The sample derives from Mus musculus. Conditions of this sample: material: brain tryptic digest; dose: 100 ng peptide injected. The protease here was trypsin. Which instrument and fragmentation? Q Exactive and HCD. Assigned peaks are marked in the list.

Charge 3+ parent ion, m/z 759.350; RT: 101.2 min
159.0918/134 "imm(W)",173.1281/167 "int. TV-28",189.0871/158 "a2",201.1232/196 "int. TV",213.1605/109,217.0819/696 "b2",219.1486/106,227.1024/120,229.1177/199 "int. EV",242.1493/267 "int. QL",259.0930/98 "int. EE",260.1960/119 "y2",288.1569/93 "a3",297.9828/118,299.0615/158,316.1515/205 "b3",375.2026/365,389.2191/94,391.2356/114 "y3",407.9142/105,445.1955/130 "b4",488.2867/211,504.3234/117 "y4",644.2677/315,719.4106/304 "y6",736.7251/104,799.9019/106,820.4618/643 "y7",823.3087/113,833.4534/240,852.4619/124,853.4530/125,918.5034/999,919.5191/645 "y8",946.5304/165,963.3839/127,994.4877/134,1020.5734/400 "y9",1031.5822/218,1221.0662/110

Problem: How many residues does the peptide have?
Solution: It has 19 residues.

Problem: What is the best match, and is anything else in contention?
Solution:
1. SEVEEWSDMYTVTSQLMLK - near certain, 99%

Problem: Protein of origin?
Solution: Cell adhesion molecule 1 (Cadm1, Q8R5M8), residues 193 to 211.

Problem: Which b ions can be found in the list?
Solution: b2, b3 and b4.